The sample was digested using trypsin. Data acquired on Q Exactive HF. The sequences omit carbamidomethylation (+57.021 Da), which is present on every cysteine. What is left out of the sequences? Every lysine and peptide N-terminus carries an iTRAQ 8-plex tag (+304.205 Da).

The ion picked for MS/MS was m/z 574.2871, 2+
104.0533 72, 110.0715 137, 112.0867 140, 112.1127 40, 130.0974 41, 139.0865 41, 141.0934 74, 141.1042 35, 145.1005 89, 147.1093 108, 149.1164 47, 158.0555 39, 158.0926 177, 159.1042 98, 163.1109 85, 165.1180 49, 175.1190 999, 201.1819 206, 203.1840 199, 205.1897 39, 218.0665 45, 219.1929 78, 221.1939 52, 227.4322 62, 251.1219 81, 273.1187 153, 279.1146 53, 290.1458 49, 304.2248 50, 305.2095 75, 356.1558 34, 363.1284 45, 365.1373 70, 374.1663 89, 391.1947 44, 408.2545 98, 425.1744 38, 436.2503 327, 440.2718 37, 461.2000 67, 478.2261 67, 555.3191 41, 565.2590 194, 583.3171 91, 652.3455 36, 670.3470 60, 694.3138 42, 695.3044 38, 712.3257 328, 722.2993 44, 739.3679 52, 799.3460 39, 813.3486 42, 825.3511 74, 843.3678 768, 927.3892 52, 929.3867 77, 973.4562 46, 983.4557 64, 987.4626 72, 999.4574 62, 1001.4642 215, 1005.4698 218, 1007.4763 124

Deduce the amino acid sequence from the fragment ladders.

From precursor m/z 574.2871 and charge 2+, the neutral mass comes to 1146.560 Da.

The y series goes from the C-terminus, and its starting value is water plus a proton (19.018):
y1 175.1190: +156.1012 = R
y2 290.1458: +115.0268 = D
y3 391.1947: +101.0489 = T
y4 478.2261: +87.0314 = S
y5 565.2590: +87.0329 = S
y6 712.3257: +147.0667 = F
Subtracting the last y ion from MH+: 435.24 = M with the terminal +304.21

b ladder, starting at 1.007 for a proton, read from the N-terminus:
b1 436.2503: +435.2430 = M with the terminal +304.21
b2 583.3171: +147.0668 = F
b3 670.3470: +87.0299 = S
b? 973.4562: +303.1092 = residues not identified by this step
Gap from the last b ion to MH+ - H2O: 156.10 = R

Peptide matched to the spectrum: MFSSTDR, computed mass 1146.565 Da.

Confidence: almost certain, 99%
Matched peaks: Imm-M 104.0533 | Imm-R-NH3 112.0867 | y1-NH3 158.0926 | y1 175.1190 | y2-NH3 273.1187 | y2 290.1458 | y3-NH3 374.1663 | y3 391.1947 | a1 408.2545 | b1 436.2503 | y4-NH3 461.2000 | y4 478.2261 | a2 555.3191 | y5 565.2590 | b2 583.3171 | b3-H2O 652.3455 | b3 670.3470 | y6-H2O 694.3138 | y6-NH3 695.3044 | y6 712.3257 | b4-H2O 739.3679 | b6 973.4562